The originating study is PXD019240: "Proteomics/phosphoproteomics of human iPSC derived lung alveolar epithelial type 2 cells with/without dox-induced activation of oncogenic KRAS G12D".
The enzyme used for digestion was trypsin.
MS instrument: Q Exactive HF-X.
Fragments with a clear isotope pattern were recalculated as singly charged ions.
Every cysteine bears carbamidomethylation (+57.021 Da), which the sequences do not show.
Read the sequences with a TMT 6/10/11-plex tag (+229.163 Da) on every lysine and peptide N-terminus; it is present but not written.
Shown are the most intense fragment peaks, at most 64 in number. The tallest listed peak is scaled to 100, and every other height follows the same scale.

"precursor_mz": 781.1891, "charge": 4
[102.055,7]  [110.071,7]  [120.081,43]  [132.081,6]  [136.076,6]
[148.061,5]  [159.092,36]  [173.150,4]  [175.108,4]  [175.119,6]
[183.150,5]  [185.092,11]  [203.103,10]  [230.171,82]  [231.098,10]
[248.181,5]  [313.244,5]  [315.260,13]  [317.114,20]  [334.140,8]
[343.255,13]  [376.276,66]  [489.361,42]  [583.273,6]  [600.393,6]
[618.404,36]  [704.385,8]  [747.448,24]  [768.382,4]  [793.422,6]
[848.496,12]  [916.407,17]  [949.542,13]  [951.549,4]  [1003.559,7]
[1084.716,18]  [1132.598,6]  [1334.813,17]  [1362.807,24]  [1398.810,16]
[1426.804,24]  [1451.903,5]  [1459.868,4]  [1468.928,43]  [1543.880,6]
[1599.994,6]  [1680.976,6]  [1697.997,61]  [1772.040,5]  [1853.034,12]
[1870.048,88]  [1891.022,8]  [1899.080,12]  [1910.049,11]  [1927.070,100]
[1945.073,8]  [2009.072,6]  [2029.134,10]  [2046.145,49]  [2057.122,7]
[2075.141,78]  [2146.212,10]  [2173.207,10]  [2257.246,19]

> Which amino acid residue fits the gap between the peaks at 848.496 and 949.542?
The spacing comes out at 101.046. That corresponds to threonine (T), residue mass 101.048.

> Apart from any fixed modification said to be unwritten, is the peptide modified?
The answer is no.

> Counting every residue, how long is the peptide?
The peptide is 22 residues long.

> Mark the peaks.
376.276 y1; 489.361 y2; 618.404 y3; 747.448 y4; 848.496 y5; 949.542 y6; 343.255 b1; 1084.716 b6; 1468.928 b9; 1697.997 b11; 1870.048 b13; 1927.070 b14; 2173.207 b16; 600.393 y3-H2O; 1451.903 b9-NH3; 1680.976 b11-NH3; 1853.034 b13-NH3; 1910.049 b14-NH3; 2057.122 b15-NH3; 2257.246 b17-NH3; 315.260 a1; 1899.080 a14; 175.108 internal TT-CO; 185.092 internal TT-H2O; 203.103 internal TT; 231.098 internal TE; 102.055 imm. E; 120.081 imm. F; 230.171 whole tag

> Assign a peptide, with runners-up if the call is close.
LGKIVDRIDNDGDGFVTTEELK
P(correct): 99%